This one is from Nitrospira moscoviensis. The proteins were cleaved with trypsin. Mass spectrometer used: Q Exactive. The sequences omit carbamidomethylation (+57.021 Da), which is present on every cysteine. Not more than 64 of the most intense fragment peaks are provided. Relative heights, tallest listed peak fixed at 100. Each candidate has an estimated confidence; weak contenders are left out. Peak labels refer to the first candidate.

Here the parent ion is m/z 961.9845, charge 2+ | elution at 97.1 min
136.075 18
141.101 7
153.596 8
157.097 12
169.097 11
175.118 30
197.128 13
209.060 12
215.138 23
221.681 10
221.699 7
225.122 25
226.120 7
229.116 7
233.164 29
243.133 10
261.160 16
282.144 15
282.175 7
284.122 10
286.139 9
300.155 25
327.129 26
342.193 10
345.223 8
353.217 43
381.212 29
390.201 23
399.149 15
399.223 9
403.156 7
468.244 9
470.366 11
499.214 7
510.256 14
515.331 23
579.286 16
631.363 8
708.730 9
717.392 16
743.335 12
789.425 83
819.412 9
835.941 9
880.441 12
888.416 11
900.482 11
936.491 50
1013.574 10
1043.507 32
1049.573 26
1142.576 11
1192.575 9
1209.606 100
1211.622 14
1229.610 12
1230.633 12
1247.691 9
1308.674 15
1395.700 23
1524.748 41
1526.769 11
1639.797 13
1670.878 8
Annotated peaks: 175.118 (y1 +R); 579.286 (y5); 789.425 (y7 +PL); 936.491 (y8 +F); 1049.573 (y9 +L); 1209.606 (y10 +C); 1308.674 (y11 +V); 1395.700 (y12 +S); 1524.748 (y13 +E); 243.133 (b2 +EI); 300.155 (b3 +G); 399.223 (b4 +V); 1192.575 (y10-NH3); 225.122 (b2-H2O); 282.144 (b3-H2O); 381.212 (b4-H2O); 510.256 (b5-H2O); 215.138 (a2); 157.097 (internal GV); 229.116 (internal VE); 286.139 (internal GVE)
Likeliest peptide: EIGVESVCLFPLTTAMR [almost certain, 99%]
Mods: only the fixed ones; Calculated mass: 1921.9642 Da; Mass error: -5.0 ppm; Share of listed intensity explained: 50%; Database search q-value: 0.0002
Probable co-eluting peptide: FIEIPGGDTAMLPAGGGASVYYSDAVVAR [z=3] - 261.160 (b2); 345.223 (y3); 390.201 (b3); 515.331 (y5); 1043.507 (y9); 1142.576 (y10); 1229.610 (y11); 1639.797 (y17)